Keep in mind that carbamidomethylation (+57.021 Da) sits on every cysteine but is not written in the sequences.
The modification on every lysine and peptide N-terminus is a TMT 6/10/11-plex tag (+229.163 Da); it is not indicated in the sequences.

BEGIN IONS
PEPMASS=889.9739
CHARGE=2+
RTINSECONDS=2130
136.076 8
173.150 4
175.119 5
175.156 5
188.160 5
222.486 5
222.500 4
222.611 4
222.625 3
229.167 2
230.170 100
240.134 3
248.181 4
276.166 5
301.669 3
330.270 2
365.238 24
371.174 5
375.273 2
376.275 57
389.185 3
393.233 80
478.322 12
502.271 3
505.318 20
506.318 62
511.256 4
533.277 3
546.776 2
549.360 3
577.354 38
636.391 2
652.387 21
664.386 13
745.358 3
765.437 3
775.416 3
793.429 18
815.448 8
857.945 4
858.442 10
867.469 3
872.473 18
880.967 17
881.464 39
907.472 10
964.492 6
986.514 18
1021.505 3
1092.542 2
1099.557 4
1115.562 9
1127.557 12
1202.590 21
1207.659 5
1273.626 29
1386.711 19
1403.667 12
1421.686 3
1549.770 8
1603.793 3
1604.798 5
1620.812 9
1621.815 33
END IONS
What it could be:
1) YIASENGYFEK (99%)
Monoisotopic mass: 1777.9292 Da
Precursor mass error: +2.2 ppm
Explained intensity: 80%
Backbone bonds with an ion: 10 of 10
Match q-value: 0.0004
Cleavage: one end was not made by the enzyme
Residues the ladder does not order: none
Annotated peaks:
- Y immonium, 136.076
- intact tag, 230.170
- a(1), 365.238
- y(1), 376.275
- b(1), 393.233
- a(2), 478.322
- y(2), 505.318
- b(2), 506.318
- a(3), 549.360
- b(3), 577.354
- a(4), 636.391
- y(3), 652.387
- b(4), 664.386
- a(5), 765.437
- b(5)-18, 775.416
- b(5), 793.429
- y(4), 815.448
- y(5), 872.473
- prec-18^2, 880.967
- prec-17^2, 881.464
- b(6), 907.472
- b(7), 964.492
- y(6), 986.514
- a(8), 1099.557
- y(7), 1115.562
- b(8), 1127.557
- y(8), 1202.590
- y(9), 1273.626
- y(10), 1386.711
- b(10), 1403.667

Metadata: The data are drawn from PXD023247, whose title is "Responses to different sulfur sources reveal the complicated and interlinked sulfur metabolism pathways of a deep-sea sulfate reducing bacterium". Biological source: Oceanidesulfovibrio marinus. Recorded for this sample: run type: fraction series; strain: CS1; material: cells. Proteins were subjected to digestion with trypsin. Measured on Q Exactive Plus (HCD).